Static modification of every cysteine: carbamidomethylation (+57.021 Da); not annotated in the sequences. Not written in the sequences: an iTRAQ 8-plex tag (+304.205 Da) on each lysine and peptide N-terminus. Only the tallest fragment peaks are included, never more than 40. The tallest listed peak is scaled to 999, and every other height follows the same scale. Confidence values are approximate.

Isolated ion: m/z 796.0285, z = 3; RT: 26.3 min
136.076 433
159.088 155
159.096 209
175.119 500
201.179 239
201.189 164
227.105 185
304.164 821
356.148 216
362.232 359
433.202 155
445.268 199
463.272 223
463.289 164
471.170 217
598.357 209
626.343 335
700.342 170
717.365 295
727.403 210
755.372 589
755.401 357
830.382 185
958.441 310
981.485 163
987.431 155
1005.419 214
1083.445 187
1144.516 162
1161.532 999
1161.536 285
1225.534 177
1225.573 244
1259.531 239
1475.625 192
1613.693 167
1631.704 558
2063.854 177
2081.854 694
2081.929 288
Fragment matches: 175.119 y1 +R, 304.164 y2 +E, 433.202 y3 +E, 717.365 y5 +QR, 1161.532 y8 +WEE, 1631.704 y12, 362.232 b1 +G, 463.289 b2 +T, 626.343 b3 +Y, 755.401 b4 +E, 981.485 b6 +PE, 1225.534 b8 +ED, 700.342 y5-NH3, 958.441 y7-NH3, 1144.516 y8-NH3, 1259.531 y9-NH3, 1613.693 y12-H2O, 445.268 b2-H2O, 598.357 a3, 227.105 int EP, 356.148 int EPE, 471.170 int PEED, 136.076 imm(Y)
Possible identities:
1. GTYEPEEDWEEQREER | 99%
Modified residues: only the fixed ones
Molecular formula: C94[13C]7H148N27[15N]O39
Calculated mass: 2385.0664 Da
Precursor error: -1.1 ppm
Organism: Felis catus
Neutral mass: 2385.064 Da
Order not fixed by the main ion series: P5-E6, E7-D8, W9-E11, Q12-R13

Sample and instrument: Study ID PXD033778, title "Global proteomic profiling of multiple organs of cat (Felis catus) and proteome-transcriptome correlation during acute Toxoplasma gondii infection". The sample is from Felis catus. Sample details: time: 7 days post-infection. The protease here was trypsin. Mass spectrometer: TripleTOF 5600.